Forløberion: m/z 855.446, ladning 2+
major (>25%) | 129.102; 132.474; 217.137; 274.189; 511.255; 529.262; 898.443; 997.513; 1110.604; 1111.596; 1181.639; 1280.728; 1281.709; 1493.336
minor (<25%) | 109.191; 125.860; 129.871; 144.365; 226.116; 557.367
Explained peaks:
y2 +VR 274.189
y8 898.443
y9 +V 997.513
y10 +L 1110.604
y11 +A 1181.639
b5 529.262
b5-18 511.255
Sequence: EGDKVALVGFGTFDVR [probable]
Formula: C77H120N20O24
Bonds covered: 5 of 15
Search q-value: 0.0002
Source protein: HU family DNA-binding protein (CPZ25_009200, A0A4P9C9X5)
Precursor neutral mass: 1708.877 Da

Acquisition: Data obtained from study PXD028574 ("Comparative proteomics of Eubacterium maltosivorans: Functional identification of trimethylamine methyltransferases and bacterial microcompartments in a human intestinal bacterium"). The specimen is from Eubacterium maltosivorans. Sample details: material: cells; medium: basal medium with 2.5 g/L peptone and 2.5 g/L yeast extract; time: late exponential phase. Enzymatic digestion was performed using trypsin. Instrument: Orbitrap Exploris 480; fragmentation: HCD.